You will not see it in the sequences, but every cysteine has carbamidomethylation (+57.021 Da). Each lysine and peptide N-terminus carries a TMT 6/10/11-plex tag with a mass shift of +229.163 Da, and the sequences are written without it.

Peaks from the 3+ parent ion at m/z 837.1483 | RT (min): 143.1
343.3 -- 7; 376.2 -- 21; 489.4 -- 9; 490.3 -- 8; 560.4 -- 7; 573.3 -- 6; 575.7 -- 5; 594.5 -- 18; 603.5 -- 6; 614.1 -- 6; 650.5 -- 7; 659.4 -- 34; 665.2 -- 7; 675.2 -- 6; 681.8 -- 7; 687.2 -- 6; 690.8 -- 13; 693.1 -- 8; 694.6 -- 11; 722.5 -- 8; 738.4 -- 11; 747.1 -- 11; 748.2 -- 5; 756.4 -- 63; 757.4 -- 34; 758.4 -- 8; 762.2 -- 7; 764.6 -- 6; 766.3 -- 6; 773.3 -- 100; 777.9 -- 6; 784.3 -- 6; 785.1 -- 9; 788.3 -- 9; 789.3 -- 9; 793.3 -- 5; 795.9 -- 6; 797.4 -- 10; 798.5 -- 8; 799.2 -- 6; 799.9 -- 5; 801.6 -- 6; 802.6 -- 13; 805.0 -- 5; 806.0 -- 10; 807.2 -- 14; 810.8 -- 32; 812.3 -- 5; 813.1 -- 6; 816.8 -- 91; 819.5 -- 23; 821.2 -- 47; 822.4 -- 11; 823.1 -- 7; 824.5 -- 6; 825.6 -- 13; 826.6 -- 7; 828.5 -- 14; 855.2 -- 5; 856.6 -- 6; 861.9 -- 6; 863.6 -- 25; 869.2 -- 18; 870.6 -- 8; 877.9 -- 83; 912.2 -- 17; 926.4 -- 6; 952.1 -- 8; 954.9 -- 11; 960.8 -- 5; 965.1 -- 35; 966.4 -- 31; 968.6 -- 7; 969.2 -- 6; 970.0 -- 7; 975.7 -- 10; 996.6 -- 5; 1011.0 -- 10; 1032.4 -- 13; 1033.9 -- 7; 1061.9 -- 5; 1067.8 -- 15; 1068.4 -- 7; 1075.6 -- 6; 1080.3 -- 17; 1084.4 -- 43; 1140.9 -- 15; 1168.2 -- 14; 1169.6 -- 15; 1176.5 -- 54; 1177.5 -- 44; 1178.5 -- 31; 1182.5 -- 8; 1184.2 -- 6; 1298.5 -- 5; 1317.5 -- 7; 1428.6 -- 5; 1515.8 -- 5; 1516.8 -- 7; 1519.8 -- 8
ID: ITENYDCGTKLPGLLK (99%)
Formula: C104[13C]12H192N23[15N]3O32S
Calculated monoisotopic mass: 2508.4230 Da
Bonds covered: 12 of 15
Source protein: ATP-binding cassette sub-family F member 3 (ABCF3, Q9NUQ8)
Order not shown by the fragments: T2-E3, Y5-D6, T9-K10
Assigned peaks:
343.3  b1
376.2  y1
489.4  y2
573.3  b3
659.4  y4
687.2  b4
693.1  y9++
738.4  y5-H2O
756.4  y5
757.4  y5 iso1
773.3  y10++
821.2  b10++
877.9  b11++
912.2  y12++
954.9  b13++
965.1  b6
969.2  y13++
1011.0  b14++
1067.8  b15++
1084.4  y15++
1182.5  b8

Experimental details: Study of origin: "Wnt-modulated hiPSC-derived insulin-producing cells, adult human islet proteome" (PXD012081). Taxon: Homo sapiens. The proteins had been digested by trypsin. The instrument in this experiment was Orbitrap Fusion; ions were fragmented by CID. Fragment m/z values are accurate only to about 0.5.